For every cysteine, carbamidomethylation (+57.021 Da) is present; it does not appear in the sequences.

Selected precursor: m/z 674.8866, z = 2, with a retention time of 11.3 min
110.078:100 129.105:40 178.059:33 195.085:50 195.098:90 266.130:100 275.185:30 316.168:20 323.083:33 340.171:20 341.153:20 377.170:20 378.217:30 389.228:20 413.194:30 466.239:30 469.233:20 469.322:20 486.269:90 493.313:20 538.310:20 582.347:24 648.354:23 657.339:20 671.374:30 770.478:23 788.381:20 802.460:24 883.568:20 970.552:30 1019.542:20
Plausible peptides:
1. GHALSIVGKPNAGK	90%
Molecular formula: C59H101N19O17
Calculated monoisotopic mass: 1347.7623 Da
Precursor mass error: -2.7 ppm
Share of listed intensity explained: 33%
Bonds covered: 6 of 13
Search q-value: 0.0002
Protein: tRNA modification GTPase MnmE (mnmE, O25991)
Residues: 224-237
Protein's organism: Helicobacter pylori
Measured neutral mass: 1347.759 Da
Peak labels:
ion	m/z
b2	195.085
b3	266.130
b5	466.239
y5-NH3	469.233
y5	486.269
y7	671.374
y10	970.552

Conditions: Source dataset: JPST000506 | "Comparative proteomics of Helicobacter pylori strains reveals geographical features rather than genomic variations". Sample conditions: organism: Helicobacter pylori. Proteolytic enzyme: trypsin.